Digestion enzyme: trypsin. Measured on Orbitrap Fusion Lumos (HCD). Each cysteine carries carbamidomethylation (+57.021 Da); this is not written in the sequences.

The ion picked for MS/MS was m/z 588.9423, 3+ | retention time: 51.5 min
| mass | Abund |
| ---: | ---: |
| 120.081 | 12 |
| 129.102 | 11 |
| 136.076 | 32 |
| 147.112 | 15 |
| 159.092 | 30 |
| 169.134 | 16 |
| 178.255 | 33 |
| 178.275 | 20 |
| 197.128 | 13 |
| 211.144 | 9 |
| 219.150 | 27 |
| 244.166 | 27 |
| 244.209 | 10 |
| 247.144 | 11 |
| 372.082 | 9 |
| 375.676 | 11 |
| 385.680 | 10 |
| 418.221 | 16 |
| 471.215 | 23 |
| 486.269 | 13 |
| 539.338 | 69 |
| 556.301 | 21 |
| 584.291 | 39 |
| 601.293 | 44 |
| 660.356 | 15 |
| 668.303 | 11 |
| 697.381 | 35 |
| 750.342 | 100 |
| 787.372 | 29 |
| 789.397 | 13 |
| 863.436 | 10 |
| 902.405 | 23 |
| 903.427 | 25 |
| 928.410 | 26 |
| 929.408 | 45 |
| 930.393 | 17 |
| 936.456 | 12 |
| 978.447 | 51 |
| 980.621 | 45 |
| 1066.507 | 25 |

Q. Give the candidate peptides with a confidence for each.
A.
1) TYRVDDIDWDQNPK (99%)

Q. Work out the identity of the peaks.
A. 129.102 [y1-H2O+], 136.076 [immonium Y], 147.112 [y1+], 159.092 [immonium W], 244.166 [y2+], 375.676 [b6++], 385.680 [y6-NH3++], 486.269 [y4+], 601.293 [y5+], 750.342 [b6+], 787.372 [y6+], 863.436 [b7+], 902.405 [y7+], 978.447 [b8+]

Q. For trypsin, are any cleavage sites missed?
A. 1, namely after R3.

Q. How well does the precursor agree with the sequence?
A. By calculation the m/z is 588.9444, which means an error of -3.6 ppm.

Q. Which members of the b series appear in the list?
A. b6, b7 and b8.